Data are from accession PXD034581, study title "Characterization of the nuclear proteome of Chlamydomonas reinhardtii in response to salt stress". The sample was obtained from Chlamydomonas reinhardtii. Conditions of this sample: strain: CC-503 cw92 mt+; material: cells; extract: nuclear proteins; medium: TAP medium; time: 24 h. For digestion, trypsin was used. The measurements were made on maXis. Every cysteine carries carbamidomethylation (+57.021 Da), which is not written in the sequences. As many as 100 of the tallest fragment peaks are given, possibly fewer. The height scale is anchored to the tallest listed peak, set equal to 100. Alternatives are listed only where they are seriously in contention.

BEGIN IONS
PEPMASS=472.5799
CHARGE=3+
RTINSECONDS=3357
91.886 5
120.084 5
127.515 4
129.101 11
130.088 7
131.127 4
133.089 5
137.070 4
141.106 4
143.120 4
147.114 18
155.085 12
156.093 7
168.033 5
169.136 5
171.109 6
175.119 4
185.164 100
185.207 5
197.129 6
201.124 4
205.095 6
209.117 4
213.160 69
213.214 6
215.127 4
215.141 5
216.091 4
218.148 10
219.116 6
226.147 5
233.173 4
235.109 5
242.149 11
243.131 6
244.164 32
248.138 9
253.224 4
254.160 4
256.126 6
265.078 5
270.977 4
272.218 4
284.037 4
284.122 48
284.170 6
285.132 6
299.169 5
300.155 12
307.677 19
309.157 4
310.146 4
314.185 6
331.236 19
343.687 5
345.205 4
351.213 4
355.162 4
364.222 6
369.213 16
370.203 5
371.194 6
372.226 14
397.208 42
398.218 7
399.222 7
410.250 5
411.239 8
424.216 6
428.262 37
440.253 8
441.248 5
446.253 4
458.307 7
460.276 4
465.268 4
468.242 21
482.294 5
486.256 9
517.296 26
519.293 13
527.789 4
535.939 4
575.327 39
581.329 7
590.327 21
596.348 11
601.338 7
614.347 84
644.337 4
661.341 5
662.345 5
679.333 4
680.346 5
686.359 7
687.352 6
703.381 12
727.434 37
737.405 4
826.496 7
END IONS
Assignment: KTGTGFSFAFGAPK
Reliability: 90%
Alternatives: none in contention
Monoisotopic mass: 1414.7245 Da | Precursor error: -4.7 ppm | Explained intensity: 13% | Bond coverage: 7 of 13 | Source protein: Uncharacterized protein (CHLRE_02g081250v5, A0A2K3E0L8) | Position in protein: 385-398 | Organism: Chlamydomonas reinhardtii | Measured neutral mass: 1414.718 Da | Order not fixed by the main ion series: K1-G5, F6-S7, G11-A12
Annotation: 129.101 y1-H2O | 130.088 y1-NH3 | 147.114 y1 | 244.164 y2 | 370.203 b4-H2O | 371.194 b4-NH3 | 372.226 y4 | 486.256 y9(2+) | 519.293 y5 | 590.327 y6 | 661.341 b7-H2O | 679.333 b7 | 737.405 y7